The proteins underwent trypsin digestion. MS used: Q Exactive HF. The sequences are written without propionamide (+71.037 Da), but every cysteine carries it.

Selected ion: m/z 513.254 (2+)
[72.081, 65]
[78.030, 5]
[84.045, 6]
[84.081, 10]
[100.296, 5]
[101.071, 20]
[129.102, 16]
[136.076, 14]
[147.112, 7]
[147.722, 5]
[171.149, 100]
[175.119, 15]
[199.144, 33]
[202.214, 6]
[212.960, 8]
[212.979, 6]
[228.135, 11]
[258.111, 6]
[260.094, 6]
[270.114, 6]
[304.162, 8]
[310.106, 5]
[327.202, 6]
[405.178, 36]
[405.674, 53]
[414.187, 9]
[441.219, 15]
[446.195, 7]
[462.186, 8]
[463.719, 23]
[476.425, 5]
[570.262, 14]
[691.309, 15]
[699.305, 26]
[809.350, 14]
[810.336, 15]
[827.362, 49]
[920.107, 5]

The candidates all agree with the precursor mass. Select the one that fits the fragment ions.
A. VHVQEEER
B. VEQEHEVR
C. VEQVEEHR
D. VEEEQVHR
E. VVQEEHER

E, that is, VVQEEHER. How many b and y ions match? 3 for A, 2 for B, 4 for C, 2 for D and 10 for E.

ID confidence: 0.99
Peak labels: 171.149 a(2); 72.081 Imm-V; 405.674 y(6)-17(2+); 827.362 y(6); 405.178 y(6)-18(2+); 199.144 b(2); 699.305 y(5); 463.719 y(7)(2+); 101.071 Imm-Q; 810.336 y(6)-17; 441.219 y(3); 175.119 y(1); 570.262 y(4); 809.350 y(6)-18; 228.135 int VQ; 414.187 y(6)(2+); 304.162 y(2); 84.045 Imm-E-18; 327.202 b(3)